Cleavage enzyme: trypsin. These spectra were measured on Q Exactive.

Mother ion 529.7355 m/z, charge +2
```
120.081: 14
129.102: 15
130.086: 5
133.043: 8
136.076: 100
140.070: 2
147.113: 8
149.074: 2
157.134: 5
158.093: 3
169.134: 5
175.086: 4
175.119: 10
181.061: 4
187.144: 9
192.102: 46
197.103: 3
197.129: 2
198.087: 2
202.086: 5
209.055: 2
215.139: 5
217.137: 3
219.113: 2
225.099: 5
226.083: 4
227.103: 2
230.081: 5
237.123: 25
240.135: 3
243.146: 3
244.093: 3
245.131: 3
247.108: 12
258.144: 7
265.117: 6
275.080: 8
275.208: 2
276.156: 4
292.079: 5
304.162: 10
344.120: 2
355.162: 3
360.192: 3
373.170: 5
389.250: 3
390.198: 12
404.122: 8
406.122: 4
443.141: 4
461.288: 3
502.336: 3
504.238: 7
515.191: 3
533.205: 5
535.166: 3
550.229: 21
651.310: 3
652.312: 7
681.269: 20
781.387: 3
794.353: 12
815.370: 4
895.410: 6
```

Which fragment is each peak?
147.113 [y1 +K]; 276.156 [y2 +E]; 390.198 [y3 +N]; 550.229 [y4 +C[Carbamidomethyl]]; 681.269 [y5 +M]; 794.353 [y6 +L]; 265.117 [b2 +YT]; 129.102 [y1-H2O]; 130.086 [y1-NH3]; 258.144 [y2-H2O]; 373.170 [y3-NH3]; 533.205 [y4-NH3]; 247.108 [b2-H2O]; 360.192 [b3-H2O]; 237.123 [a2]; 187.144 [int. TL-CO]; 197.129 [int. TL-H2O]; 215.139 [int. TL]; 217.137 [int. LM-CO]; 226.083 [int. NE-H2O]; 244.093 [int. NE]; 245.131 [int. LM]; 275.080 [int. C[Carbamidomethyl]N]; 292.079 [int. MC[Carbamidomethyl]]; 404.122 [int. C[Carbamidomethyl]NE]; 406.122 [int. MC[Carbamidomethyl]N]; 535.166 [int. MC[Carbamidomethyl]NE]; 133.043 [imm C(cam)]; 136.076 [imm Y]

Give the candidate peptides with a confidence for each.
YTLMC[Carbamidomethyl]NEK - firm, 99%